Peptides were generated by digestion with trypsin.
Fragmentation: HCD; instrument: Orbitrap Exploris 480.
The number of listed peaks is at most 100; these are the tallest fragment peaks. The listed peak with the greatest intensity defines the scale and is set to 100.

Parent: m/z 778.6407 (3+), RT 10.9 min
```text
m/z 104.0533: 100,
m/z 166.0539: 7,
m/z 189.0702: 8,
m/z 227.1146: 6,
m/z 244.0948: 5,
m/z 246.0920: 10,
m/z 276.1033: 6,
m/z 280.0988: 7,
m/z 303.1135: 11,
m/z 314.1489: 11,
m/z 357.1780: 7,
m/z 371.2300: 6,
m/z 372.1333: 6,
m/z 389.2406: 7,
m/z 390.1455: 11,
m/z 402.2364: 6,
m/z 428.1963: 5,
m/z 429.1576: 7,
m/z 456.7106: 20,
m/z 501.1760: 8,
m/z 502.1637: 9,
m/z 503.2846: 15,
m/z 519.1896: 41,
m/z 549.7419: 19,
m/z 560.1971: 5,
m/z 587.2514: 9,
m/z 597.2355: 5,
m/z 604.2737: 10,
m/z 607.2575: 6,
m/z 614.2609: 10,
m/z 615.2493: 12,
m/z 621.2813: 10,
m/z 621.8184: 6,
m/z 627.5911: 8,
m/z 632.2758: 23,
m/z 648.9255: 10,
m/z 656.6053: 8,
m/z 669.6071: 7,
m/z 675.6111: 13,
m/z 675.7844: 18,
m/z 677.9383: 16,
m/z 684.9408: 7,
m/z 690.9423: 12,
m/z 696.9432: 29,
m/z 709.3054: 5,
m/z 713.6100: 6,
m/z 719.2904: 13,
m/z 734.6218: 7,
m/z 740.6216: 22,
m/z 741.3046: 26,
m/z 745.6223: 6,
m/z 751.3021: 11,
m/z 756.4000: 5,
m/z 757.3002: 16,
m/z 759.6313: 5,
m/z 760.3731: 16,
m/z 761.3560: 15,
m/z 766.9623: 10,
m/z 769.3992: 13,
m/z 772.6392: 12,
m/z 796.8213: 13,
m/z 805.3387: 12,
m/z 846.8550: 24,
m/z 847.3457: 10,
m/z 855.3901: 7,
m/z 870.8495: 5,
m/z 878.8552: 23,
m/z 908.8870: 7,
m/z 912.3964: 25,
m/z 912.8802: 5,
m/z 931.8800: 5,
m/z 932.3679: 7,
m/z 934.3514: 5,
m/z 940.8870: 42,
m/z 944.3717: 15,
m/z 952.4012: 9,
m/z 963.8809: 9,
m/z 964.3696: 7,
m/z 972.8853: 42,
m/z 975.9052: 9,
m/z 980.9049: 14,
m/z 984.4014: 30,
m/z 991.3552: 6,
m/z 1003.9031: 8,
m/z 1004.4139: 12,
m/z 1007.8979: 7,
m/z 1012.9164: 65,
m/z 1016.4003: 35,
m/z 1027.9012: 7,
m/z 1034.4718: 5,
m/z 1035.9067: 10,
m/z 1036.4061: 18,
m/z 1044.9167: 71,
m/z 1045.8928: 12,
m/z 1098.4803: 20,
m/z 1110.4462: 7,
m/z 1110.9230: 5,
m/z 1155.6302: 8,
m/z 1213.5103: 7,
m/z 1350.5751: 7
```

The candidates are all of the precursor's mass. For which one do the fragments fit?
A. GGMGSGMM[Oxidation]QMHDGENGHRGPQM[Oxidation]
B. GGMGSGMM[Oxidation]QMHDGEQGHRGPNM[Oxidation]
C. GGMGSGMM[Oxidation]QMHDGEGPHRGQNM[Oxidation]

C; GGMGSGMM[Oxidation]QMHDGEGPHRGQNM[Oxidation].

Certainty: very likely
Ion assignments:
- imm M, 104.0533
- y1+, 166.0539
- int(GM), 189.0702
- int(GEG), 244.0948
- b3+, 246.0920
- int(M[Oxidation]Q), 276.1033
- y2+, 280.0988
- b4+, 303.1135
- b5-H2O+, 372.1333
- b5+, 390.1455
- y7++, 428.1963
- b6-H2O+, 429.1576
- y8++, 456.7106
- y10++, 549.7419
- b7-H2O+, 560.1971
- y11++, 607.2575
- y5+, 621.2813
- y12++, 675.7844
- y19+++, 696.9432
- y13-CH4SO++, 709.3054
- y20+++, 740.6216
- y13++, 741.3046
- y21+++, 759.6313
- parent-H2O+++, 772.6392
- y14-NH3++, 796.8213
- y14++, 805.3387
- y15-CH4SO++, 846.8550
- y7+, 855.3901
- y15++, 878.8552
- y17-CH4SO++, 940.8870
- y16++, 944.3717
- b19++, 963.8809
- y17-NH3++, 964.3696
- y17++, 972.8853
- y18-CH4SO++, 984.4014
- y18-NH3++, 1007.8979
- y19-CH4SO++, 1012.9164
- y18++, 1016.4003
- b20++, 1027.9012
- y19-H2O++, 1035.9067
- y19-NH3++, 1036.4061
- y19++, 1044.9167
- y10+, 1098.4803
- y20++, 1110.4462
- y11+, 1213.5103
- y12+, 1350.5751